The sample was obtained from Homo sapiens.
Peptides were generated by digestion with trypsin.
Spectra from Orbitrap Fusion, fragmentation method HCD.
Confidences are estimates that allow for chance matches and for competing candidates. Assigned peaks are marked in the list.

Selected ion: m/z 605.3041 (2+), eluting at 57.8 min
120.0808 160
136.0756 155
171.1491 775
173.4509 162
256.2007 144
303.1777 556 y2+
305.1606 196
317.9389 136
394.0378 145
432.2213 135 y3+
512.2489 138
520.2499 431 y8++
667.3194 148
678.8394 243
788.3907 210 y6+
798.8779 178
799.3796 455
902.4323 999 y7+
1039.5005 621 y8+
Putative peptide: GLHNENLEQR (almost certain)
Theoretical neutral mass: 1208.5898 Da
Matched intensity: 49%
Backbone bonds with an ion: 5 of 9
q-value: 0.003
Source protein: Terminal uridylyltransferase 7 (TUT7, Q5VYS8)
Residues: 307-316
Organism: Homo sapiens
Precursor neutral mass: 1208.594 Da
Order not shown by the fragments: G1-L2, E5-L7, Q9-R10